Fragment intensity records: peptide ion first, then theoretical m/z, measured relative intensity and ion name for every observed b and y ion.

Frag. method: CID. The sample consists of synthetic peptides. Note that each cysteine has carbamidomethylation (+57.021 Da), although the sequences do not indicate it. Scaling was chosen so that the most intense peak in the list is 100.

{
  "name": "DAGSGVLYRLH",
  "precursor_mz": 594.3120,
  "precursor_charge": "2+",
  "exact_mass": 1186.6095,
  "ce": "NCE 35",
  "productMz": [187.071, 244.093, 269.161, 331.125, 351.208, 388.146, 400.742, 425.262, 429.253, 460.235, 472.769, 487.215, 501.280, 516.777, 536.799, 588.325, 600.299, 701.409, 763.362, 800.478, 857.499, 919.463, 944.531, 1001.553, 1032.547],
  "RelativeIntensity": [5, 4, 7, 6, 4, 7, 3, 31, 12, 5, 23, 22, 38, 11, 48, 43, 3, 100, 9, 18, 35, 16, 6, 8, 54],
  "assignment": ["b2", "b3", "y2", "b4", "y5++", "b5", "y6++", "y3", "y7++", "b9++", "y8++", "b6", "y9++", "b10++", "y10++", "y4", "b7", "y5", "b8", "y6", "y7", "b9", "y8", "y9", "b10"]
}

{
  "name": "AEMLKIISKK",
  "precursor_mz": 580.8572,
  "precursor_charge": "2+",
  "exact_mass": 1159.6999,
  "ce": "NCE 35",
  "productMz": [201.087, 275.208, 287.157, 332.127, 358.755, 362.240, 400.241, 415.297, 443.757, 445.212, 475.324, 480.817, 507.804, 545.339, 588.408, 686.391, 716.503, 799.475, 829.587, 886.507, 960.627, 1014.602],
  "RelativeIntensity": [22, 4, 8, 32, 4, 20, 3, 4, 3, 20, 27, 100, 3, 9, 36, 38, 62, 46, 36, 22, 31, 58],
  "assignment": ["b2", "y2", "b5++", "b3", "y6++", "y3", "b7++", "y7++", "b8++", "b4", "y4", "y8++", "b9++", "y9++", "y5", "b6", "y6", "b7", "y7", "b8", "y8", "b9"]
}

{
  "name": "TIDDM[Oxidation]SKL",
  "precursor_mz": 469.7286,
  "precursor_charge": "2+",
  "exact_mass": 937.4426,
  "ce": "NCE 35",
  "productMz": [215.139, 330.166, 404.181, 419.205, 494.264, 609.291, 679.260, 724.318, 807.355],
  "RelativeIntensity": [24, 2, 9, 2, 2, 4, 2, 100, 9],
  "assignment": ["b2", "b3", "b7++", "y7++", "y4", "y5", "b6", "y6", "b7"]
}

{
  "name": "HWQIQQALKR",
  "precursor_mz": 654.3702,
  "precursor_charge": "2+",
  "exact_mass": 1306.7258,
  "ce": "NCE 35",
  "productMz": [303.214, 324.146, 411.206, 416.298, 428.772, 446.725, 452.204, 487.335, 492.801, 503.267, 565.288, 567.314, 585.841, 615.394, 693.347, 743.452, 821.405, 856.536, 892.442, 984.595, 1005.526, 1133.621, 1170.674],
  "RelativeIntensity": [3, 38, 2, 4, 2, 2, 7, 7, 2, 1, 11, 2, 100, 10, 4, 22, 4, 34, 5, 86, 8, 11, 12],
  "assignment": ["y2", "b2", "b6++", "y3", "y7++", "b7++", "b3", "y4", "y8++", "b8++", "b4", "b9++", "y9++", "y5", "b5", "y6", "b6", "y7", "b7", "y8", "b8", "b9", "y9"]
}

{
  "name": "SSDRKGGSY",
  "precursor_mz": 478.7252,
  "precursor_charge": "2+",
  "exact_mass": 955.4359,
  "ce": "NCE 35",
  "productMz": [175.071, 182.081, 223.603, 269.113, 290.098, 334.180, 344.672, 383.156, 388.188, 391.693, 435.209, 446.199, 511.251, 574.294, 667.352, 688.337, 775.369, 782.379],
  "RelativeIntensity": [4, 8, 2, 3, 3, 52, 6, 9, 15, 100, 17, 18, 3, 6, 8, 5, 2, 17],
  "assignment": ["b2", "y1", "b4++", "y2", "b3", "y6++", "b7++", "y4", "b8++", "y7++", "y8++", "b4", "y5", "b5", "y6", "b7", "b8", "y7"]
}

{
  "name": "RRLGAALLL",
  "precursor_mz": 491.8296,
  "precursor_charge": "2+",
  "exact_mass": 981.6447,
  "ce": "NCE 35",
  "productMz": [242.161, 245.186, 277.680, 313.210, 369.740, 413.779, 426.294, 483.315, 554.352, 625.389, 670.450, 738.473, 826.551, 851.557],
  "RelativeIntensity": [3, 11, 2, 19, 49, 19, 100, 65, 3, 4, 3, 8, 2, 4],
  "assignment": ["b4++", "y2", "b5++", "b2", "b7++", "y8++", "b3", "b4", "b5", "b6", "y7", "b7", "y8", "b8"]
}

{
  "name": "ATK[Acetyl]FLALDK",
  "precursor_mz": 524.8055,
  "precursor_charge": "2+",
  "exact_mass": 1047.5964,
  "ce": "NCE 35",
  "productMz": [173.092, 245.637, 262.140, 302.179, 343.198, 353.710, 375.224, 394.239, 438.763, 446.261, 451.753, 489.287, 490.266, 559.345, 603.350, 674.387, 706.413, 787.471, 876.519, 902.498],
  "RelativeIntensity": [9, 2, 19, 1, 16, 3, 23, 7, 96, 54, 8, 37, 17, 33, 19, 16, 100, 18, 59, 13],
  "assignment": ["b2", "b4++", "y2", "b5++", "b3", "y6++", "y3", "b7++", "y7++", "y4", "b8++", "y8++", "b4", "y5", "b5", "b6", "y6", "b7", "y7", "b8"]
}

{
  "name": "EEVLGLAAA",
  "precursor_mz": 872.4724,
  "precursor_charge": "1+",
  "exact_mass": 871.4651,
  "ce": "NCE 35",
  "productMz": [402.235, 471.245, 515.319, 528.266, 614.387, 641.350, 712.388, 743.430, 783.425],
  "RelativeIntensity": [2, 1, 7, 3, 4, 21, 58, 2, 100],
  "assignment": ["y5", "b4", "y6", "b5", "y7", "b6", "b7", "y8", "b8"]
}

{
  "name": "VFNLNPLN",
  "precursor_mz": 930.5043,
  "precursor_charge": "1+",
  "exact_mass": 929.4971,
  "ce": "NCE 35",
  "productMz": [343.198, 361.187, 457.241, 474.271, 570.325, 588.314, 684.367, 685.367, 798.451, 831.436],
  "RelativeIntensity": [18, 7, 17, 9, 5, 100, 10, 13, 65, 1],
  "assignment": ["y3", "b3", "y4", "b4", "y5", "b5", "y6", "b6", "b7", "y7"]
}